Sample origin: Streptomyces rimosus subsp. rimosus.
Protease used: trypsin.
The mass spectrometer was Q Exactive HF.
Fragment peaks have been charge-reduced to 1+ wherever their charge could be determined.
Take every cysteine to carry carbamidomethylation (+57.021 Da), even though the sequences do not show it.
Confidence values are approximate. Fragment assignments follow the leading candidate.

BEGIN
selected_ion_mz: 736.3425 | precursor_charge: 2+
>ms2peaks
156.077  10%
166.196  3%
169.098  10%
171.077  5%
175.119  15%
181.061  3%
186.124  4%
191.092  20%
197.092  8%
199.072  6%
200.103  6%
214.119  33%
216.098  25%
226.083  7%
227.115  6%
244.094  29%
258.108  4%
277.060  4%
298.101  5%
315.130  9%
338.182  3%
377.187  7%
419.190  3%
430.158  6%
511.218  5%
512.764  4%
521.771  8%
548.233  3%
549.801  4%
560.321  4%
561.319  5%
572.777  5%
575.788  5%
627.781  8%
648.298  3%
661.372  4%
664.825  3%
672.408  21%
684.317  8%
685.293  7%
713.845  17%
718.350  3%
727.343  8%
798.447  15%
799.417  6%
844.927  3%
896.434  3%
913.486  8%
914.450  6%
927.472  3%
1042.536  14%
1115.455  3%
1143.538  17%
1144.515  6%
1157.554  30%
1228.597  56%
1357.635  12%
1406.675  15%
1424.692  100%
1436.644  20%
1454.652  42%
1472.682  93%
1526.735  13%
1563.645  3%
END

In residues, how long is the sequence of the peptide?
It has 13 residues.

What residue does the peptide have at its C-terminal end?
Lysine, symbol K.

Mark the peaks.
798.447 y7 | 913.486 y8 | 1042.536 y9 | 521.771 y9++ | 1157.554 y10 | 1228.597 y11 | 1357.635 y12 | 244.094 b2 | 315.130 b3 | 430.158 b4 | 1115.455 b10 | 512.764 y9-H2O++ | 226.083 b2-H2O | 298.101 b3-NH3 | 216.098 a2 | 727.343 p-H2O++

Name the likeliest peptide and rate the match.
NEADEDNNRGPLK
Probability: 99%
Other candidates: nothing close

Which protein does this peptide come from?
Small ribosomal subunit protein uS9 (rpsI, A0ABY3Z4M7), residues 127 to 139.

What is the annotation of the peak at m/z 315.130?
For m/z 315.130, the assignment is b3: the first 3 residues (NEA), charge 1+.